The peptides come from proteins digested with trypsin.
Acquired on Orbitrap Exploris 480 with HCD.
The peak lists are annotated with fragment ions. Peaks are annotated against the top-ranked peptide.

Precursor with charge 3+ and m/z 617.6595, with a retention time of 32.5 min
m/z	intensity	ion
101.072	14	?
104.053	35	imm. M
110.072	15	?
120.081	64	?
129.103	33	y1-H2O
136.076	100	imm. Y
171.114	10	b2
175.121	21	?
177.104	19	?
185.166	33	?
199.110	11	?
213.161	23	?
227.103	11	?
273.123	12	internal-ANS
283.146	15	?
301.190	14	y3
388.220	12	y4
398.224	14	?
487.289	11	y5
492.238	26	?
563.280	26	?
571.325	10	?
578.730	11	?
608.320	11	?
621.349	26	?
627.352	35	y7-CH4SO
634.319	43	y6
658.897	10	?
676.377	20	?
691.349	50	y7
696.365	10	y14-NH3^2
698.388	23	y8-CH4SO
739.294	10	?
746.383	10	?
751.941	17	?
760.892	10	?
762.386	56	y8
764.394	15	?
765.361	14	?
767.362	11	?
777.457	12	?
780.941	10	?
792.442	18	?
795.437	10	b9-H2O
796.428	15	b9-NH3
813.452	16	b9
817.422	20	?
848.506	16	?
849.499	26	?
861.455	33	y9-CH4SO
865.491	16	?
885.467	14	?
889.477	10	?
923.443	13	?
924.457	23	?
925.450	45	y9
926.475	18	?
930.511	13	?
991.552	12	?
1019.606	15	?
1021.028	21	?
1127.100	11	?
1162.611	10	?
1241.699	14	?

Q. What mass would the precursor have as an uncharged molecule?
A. The neutral mass is 1849.957 Da, from (m/z − 1.00728) × 3.

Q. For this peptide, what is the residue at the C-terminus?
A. K (lysine).

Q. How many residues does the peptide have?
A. 19 amino acid residues.

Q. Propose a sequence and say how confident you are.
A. LGANSLVSAIYAGM(ox)VSGPK, probable, 90%

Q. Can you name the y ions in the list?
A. y3, y4, y5, y6, y7, y8 and y9.

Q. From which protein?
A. succinate dehydrogenase (DEACI_2530, A0A8S0X5Q6), residues 384 to 402.

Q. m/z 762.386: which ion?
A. m/z 762.386 is y8: the last 8 residues (AGMVSGPK), charge 1+.